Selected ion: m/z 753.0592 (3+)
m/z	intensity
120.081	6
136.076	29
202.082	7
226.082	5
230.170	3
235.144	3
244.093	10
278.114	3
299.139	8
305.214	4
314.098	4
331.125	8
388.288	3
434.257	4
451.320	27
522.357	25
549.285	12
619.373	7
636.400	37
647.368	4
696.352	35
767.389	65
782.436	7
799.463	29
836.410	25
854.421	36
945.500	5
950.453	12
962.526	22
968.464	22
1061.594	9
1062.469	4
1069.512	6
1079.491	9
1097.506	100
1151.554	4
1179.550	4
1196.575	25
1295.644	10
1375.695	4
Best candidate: [+304.2071]-EDFASNEVVYYNAK[+304.2071], probability 99%
Modified residues: a TMTpro tag on the N-terminus and a TMTpro tag on K14 | Chemical formula: C90[13C]14H155N19[15N]4O32 | Calculated monoisotopic mass: 2256.1560 Da | Precursor error: -0.1 ppm | Bonds covered: 13 of 13 | Source protein: Voltage-dependent calcium channel subunit alpha-2/delta-1 (Cacna2d1, P54290) | Location: 115-128 | Taxon: Rattus norvegicus | Observed mass: 2256.156 Da | Residues whose order the peaks leave open: none
Peak identities:
m/z 120.081: F immonium
m/z 136.076: Y immonium
m/z 202.082: int SN
m/z 226.082: int NE-H2O
m/z 244.093: int NE
m/z 278.114: int YN
m/z 305.214: cleaved tag
m/z 331.125: int SNE
m/z 434.257: b1
m/z 451.320: y1
m/z 522.357: y2
m/z 549.285: b2
m/z 619.373: y3-NH3
m/z 636.400: y3
m/z 696.352: b3
m/z 767.389: b4
m/z 782.436: y4-NH3
m/z 799.463: y4
m/z 836.410: b5-H2O
m/z 854.421: b5
m/z 945.500: y5-NH3
m/z 950.453: b6-H2O
m/z 962.526: y5
m/z 968.464: b6
m/z 1061.594: y6
m/z 1069.512: a7
m/z 1079.491: b7-H2O
m/z 1097.506: b7
m/z 1179.550: b8-NH3
m/z 1196.575: b8
m/z 1295.644: b9

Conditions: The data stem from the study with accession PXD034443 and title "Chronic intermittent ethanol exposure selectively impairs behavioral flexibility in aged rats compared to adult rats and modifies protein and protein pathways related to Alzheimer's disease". Organism(s): Rattus norvegicus. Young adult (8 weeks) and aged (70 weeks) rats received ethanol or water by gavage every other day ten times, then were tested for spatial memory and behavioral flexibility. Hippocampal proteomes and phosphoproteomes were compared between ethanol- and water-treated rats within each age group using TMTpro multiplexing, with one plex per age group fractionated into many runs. The sample: material: hippocampus; time: aged (70 weeks old at start); tmt mix: ethanol gavage and water gavage rats; fraction: 19. The proteins were cleaved with trypsin. Spectra from Q Exactive HF.